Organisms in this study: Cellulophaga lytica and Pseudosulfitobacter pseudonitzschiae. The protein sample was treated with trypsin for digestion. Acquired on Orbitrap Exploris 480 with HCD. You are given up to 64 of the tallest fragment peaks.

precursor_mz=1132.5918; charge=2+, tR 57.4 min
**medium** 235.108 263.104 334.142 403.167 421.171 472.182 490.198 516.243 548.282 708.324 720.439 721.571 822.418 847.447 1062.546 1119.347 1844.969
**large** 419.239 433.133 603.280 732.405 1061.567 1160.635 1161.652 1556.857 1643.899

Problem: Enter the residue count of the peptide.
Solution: Residues: 20.

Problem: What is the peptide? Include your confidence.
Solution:
* N[Deamidated]FASSISPWIVTLDALEPFR 0.98

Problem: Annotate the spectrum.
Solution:
y3 +PFR	419.239
y4 +E	548.282
y6 +AL	732.405
y7 +D	847.447
y9 +TL	1061.567
y10 +V	1160.635
y13 +PWI	1556.857
y14 +S	1643.899
b2 +N[Deamidated]F	263.104
b3 +A	334.142
b4 +S	421.171
b7 +SIS	708.324
b4-H2O	403.167
b5-H2O	490.198
b6-H2O	603.280
a2	235.108

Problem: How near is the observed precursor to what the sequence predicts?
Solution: The error is +7.3 ppm, given a calculated m/z of 1132.5835.